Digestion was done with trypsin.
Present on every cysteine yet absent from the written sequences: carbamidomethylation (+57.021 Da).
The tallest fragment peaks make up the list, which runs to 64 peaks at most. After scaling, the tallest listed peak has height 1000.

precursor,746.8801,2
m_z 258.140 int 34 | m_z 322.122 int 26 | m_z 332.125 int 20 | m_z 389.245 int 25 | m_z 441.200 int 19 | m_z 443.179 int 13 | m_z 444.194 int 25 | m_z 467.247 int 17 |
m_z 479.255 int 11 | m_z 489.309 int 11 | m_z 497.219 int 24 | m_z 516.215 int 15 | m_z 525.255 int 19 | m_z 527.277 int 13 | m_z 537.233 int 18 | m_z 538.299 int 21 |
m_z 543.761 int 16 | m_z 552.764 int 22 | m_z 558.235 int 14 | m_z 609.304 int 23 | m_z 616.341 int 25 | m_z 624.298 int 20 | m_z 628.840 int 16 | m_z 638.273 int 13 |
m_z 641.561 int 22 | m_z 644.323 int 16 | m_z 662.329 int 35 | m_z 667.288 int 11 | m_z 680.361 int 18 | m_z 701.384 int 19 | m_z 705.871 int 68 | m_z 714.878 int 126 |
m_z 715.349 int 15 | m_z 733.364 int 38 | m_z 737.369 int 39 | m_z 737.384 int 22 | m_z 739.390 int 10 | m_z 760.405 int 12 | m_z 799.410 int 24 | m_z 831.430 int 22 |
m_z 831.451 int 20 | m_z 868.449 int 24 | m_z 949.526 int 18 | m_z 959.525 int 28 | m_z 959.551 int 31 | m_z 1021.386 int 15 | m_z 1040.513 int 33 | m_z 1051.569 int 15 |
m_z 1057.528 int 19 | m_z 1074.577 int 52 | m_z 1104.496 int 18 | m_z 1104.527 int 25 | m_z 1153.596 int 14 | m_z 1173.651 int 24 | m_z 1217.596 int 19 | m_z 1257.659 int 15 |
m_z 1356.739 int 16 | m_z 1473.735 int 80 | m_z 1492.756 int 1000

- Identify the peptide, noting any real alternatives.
  M[Oxidation]ATVDKAEELLEK, probability 99%

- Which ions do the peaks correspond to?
  389.245: y3 | 760.405: y6 | 831.451: y7 | 959.551: y8 | 1074.577: y9 | 1173.651: y10 | 662.329: b6 | 733.364: b7 | 1104.527: b10 | 552.764: b10(2+) | 1217.596: b11 | 609.304: b11(2+) | 258.140: y2-H2O | 1057.528: y9-NH3 | 1257.659: y11-NH3 | 628.840: y11-H2O(2+) | 516.215: b5-H2O | 644.323: b6-H2O | 715.349: b7-H2O | 543.761: b10-H2O(2+)

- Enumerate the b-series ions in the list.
  b6, b7, b10 and b11.

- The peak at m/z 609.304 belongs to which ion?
  For m/z 609.304, the assignment is b11(2+): the first 11 residues (MATVDKAEELL), charge 2+.

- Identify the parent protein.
  oligopeptidase A (LOC104245923, A0A1U7YL20, Nicotiana sylvestris), residues 377 to 389; the same sequence is also encoded elsewhere (other genes: 3).

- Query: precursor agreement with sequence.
  The calculated value is m/z 746.8818, and the resulting error is -2.3 ppm.